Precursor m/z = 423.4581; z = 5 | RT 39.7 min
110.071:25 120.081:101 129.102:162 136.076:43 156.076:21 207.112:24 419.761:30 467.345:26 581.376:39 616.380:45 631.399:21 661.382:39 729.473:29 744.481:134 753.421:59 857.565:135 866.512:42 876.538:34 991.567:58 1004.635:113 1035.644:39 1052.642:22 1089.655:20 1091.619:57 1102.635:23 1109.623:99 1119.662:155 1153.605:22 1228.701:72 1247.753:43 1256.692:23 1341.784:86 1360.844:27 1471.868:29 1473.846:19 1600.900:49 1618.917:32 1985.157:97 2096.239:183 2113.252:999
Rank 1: PRKIEEIKDFLLTARRK
Certainty: 0.99
PTMs: none | Theoretical neutral mass: 2112.2531 Da | Mass error: +0.5 ppm | Cleavages seen: 8 of 16 | From protein: Large ribosomal subunit protein eL38 (Rpl38, Q9JJI8) | Position in protein: 2-18 | Protein's organism: Mus musculus | Order taken from the database: P1-I4, T13-K17
Explained peaks: 2113.252 (prec); 129.102 (y1-H2O); 1119.662 (y9); 857.565 (y7); 744.481 (y6); 1004.635 (y8); 120.081 (Imm-F); 1109.623 (b9); 1228.701 (a10); 753.421 (b6); 1091.619 (b9-H2O); 1600.900 (y13-H2O); 1247.753 (y10); 866.512 (b7); 1618.917 (y13); 1471.868 (y12-H2O); 1360.844 (y11); 1102.635 (y9-NH3); 1256.692 (b10); 631.399 (y5)

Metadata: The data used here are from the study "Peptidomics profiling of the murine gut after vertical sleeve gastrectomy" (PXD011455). The sample was obtained from Mus musculus. Recorded for this sample: extract: 80% acetonitrile supernatant, HLB solid phase extraction, reduced and alkylated peptides. No protease was added before measurement. What were the spectra measured on? Q Exactive.